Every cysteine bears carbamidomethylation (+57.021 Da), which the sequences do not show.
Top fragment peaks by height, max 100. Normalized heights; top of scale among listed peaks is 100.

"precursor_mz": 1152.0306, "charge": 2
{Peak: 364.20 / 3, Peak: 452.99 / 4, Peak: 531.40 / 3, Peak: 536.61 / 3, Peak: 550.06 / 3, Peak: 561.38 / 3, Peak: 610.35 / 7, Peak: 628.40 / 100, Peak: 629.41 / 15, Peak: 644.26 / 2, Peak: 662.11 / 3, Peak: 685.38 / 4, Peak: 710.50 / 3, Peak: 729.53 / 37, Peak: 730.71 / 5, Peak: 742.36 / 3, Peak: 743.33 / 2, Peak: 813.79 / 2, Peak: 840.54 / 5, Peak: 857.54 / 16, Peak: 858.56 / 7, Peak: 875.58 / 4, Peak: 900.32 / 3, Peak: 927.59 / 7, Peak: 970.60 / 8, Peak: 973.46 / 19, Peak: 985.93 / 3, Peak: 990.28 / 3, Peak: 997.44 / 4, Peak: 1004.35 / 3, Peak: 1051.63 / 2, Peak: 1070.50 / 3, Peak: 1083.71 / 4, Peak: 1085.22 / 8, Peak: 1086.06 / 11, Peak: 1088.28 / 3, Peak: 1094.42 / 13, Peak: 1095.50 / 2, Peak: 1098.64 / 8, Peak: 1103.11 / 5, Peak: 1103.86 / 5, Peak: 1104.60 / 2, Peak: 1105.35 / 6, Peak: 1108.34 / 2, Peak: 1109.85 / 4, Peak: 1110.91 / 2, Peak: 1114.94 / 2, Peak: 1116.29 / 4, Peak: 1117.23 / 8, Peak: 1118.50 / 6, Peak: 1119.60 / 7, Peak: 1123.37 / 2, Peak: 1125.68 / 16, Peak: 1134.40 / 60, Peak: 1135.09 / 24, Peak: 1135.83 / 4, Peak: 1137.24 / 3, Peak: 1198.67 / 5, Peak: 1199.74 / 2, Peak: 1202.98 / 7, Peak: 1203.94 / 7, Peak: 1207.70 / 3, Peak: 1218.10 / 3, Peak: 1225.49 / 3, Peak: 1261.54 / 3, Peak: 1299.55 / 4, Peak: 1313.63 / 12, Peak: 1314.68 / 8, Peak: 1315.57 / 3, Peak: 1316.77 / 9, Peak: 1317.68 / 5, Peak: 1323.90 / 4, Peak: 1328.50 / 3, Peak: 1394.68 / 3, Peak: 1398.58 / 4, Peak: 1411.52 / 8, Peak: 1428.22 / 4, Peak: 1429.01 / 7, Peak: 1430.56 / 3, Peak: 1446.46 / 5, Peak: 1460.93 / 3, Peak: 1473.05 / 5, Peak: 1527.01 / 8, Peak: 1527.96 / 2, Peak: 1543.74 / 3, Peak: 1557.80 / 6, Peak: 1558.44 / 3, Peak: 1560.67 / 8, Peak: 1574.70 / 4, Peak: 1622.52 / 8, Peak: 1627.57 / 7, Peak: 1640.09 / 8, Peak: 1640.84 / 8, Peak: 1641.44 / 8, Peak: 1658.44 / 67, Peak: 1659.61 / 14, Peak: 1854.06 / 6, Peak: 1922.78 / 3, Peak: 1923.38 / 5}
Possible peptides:
#1 QPGS(+79.97)PETNVDDLLQTPPATSR: 0.99
Modified residues: phosphorylation on S4
Chemical formula: C93H152N27O39P
Theoretical neutral mass: 2302.0478 Da
Error: -0.5 ppm
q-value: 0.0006
Observed mass: 2302.047 Da
Peaks accounted for:
- y5, 531.40
- y6-18, 610.35
- y6, 628.40
- y6 isotope, 629.41
- y7, 729.53
- y7 isotope, 730.71
- y8-17, 840.54
- y8, 857.54
- y8 isotope, 858.56
- y9, 970.60
- b9-17, 973.46
- y10, 1083.71
- b10, 1105.35
- y11, 1198.67
- y11 isotope, 1199.74
- y12, 1313.63
- y12 isotope, 1314.68
- b12-17, 1316.77
- b12-17 isotope, 1317.68
- y14, 1527.01
- y14 isotope, 1527.96
- b14-17, 1557.80
- b14, 1574.70
- y17, 1854.06

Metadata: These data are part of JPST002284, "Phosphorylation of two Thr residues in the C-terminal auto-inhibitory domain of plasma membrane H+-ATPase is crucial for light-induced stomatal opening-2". The sample was sourced from Arabidopsis thaliana. Enzyme used for proteolysis: trypsin. What were the spectra measured on? LTQ Orbitrap. The fragment scans are low resolution (about ±0.5 m/z).